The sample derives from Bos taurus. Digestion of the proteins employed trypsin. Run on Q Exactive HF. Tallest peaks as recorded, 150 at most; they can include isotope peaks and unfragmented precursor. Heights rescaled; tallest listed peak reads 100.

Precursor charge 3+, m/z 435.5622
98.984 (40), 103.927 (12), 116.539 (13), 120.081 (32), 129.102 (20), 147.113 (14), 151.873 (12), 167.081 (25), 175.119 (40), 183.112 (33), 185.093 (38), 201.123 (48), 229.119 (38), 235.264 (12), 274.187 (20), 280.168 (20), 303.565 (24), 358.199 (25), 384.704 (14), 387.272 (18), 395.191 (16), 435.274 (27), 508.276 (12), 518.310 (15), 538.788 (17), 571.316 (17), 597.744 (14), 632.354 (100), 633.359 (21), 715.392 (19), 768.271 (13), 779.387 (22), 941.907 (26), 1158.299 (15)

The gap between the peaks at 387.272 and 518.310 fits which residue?
That is a gap of 131.038, so it matches methionine (M) (residue mass 131.040).

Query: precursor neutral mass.
1303.665 Da, where the mass equals 3 times (m/z − 1.00728).

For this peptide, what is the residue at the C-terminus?
That is arginine (R).

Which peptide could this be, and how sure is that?
IDPSIM[+15.9949]GGMIVR
Match probability: 99%

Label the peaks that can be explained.
632.354 [y6], 201.123 [a2], 175.119 [y1], 229.119 [b2], 185.093 [internal PS], 167.081 [internal PS-H2O], 779.387 [y7], 633.359 [y6 13C], 274.187 [y2], 715.392 [y7-CH4SO], 387.272 [y3], 538.788 [y10(2+)], 395.191 [b4-H2O], 518.310 [y4], 508.276 [b5-H2O]